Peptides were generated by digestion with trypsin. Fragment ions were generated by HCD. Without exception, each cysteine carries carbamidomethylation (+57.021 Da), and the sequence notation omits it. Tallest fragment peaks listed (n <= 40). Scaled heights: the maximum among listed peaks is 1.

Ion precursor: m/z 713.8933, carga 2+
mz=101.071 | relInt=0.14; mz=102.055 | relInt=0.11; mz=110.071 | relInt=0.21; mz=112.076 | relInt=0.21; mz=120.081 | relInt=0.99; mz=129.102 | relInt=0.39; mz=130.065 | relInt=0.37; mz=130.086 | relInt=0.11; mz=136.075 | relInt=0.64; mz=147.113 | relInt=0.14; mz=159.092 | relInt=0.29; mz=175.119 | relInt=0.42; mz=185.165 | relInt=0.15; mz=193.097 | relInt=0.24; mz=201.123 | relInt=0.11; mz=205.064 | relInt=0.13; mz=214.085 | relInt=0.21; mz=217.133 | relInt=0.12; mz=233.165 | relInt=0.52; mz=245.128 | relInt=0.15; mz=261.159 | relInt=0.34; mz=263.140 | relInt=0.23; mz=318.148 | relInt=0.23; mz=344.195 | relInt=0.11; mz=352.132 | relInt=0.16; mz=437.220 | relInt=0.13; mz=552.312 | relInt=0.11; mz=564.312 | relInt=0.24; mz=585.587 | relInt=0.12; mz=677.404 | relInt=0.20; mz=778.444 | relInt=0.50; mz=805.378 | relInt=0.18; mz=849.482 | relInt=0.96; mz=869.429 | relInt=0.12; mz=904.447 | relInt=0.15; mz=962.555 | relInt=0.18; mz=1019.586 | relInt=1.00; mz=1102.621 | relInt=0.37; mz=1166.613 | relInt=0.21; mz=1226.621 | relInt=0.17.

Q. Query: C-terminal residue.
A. Arginine (R).

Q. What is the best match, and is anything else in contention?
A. IFM[Oxidation]GLATIFLER
Confidence: 99%

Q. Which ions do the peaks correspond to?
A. 102.06 = imm(E), 120.08 = imm(F), 175.12 = y1, 205.06 = int M[Oxidation]G, 233.17 = a2, 261.16 = b2, 318.15 = int M[Oxidation]GL, 344.20 = b3-CH4SO, 352.13 = int FM[Oxidation]G, 564.31 = y4, 778.44 = y6, 849.48 = y7, 1019.59 = y9, 1102.62 = y10-CH4SO, 1166.61 = y10

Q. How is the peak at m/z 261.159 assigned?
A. The identity of the m/z 261.159 peak is b2: the first 2 residues (IF), charge 1+.

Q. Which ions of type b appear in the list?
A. b2.